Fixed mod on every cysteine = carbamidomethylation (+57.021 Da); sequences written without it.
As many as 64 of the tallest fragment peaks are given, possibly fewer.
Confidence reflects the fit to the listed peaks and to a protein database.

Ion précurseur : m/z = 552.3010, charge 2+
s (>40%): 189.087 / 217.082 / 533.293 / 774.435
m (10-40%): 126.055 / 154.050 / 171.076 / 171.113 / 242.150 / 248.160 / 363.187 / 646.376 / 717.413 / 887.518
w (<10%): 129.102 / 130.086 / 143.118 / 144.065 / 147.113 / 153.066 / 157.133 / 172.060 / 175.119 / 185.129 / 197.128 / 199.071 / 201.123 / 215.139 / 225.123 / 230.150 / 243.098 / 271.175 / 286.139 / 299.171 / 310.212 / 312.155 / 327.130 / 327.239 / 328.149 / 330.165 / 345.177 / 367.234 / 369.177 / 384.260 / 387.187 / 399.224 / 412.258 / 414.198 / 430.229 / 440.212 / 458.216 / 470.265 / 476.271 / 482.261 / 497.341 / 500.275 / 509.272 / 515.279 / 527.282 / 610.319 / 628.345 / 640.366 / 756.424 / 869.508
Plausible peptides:
* SELGALGLDTK	0.99
Modified residues: none; Calculated monoisotopic mass: 1102.5870 Da; Precursor mass error: +0.4 ppm; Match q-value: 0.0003; Neutral mass: 1102.587 Da; Order not shown by the fragments: S1-E2
Fragment assignments: y1-H2O 129.102 | y1-NH3 130.086 | int. LG-CO 143.118 | y1 147.113 | int. AL-CO 157.133 | int. LG 171.113 | int. AL 185.129 | a2 189.087 | b2-H2O 199.071 | b2 217.082 | y2-H2O 230.150 | int. LGA 242.150 | y2 248.160 | int. GLD 286.139 | int. GALG 299.171 | b3-H2O 312.155 | b3 330.165 | y3-H2O 345.177 | y3 363.187 | b4-H2O 369.177 | b4 387.187 | int. LGLD 399.224 | b5-H2O 440.212 | y4 476.271 | y10-NH3 2+ 500.275 | y5-H2O 515.279 | y5 533.293 | b7-H2O 610.319 | y6 646.376 | y7 717.413 | y8-H2O 756.424 | y8 774.435 | y9-H2O 869.508 | y9 887.518

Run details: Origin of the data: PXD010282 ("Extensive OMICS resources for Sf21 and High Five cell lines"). The study's record names Spodoptera frugiperda and Trichoplusia ni. The sample: strain: Sf21; material: cells; extract: tryptic peptides, high pH reversed-phase prefractionated; method: MaxQuant Andromeda peak list, HCD FTMS. The protease used was trypsin. Peaks come from MaxQuant's processed lists, in which most multiply charged fragments are given as 1+.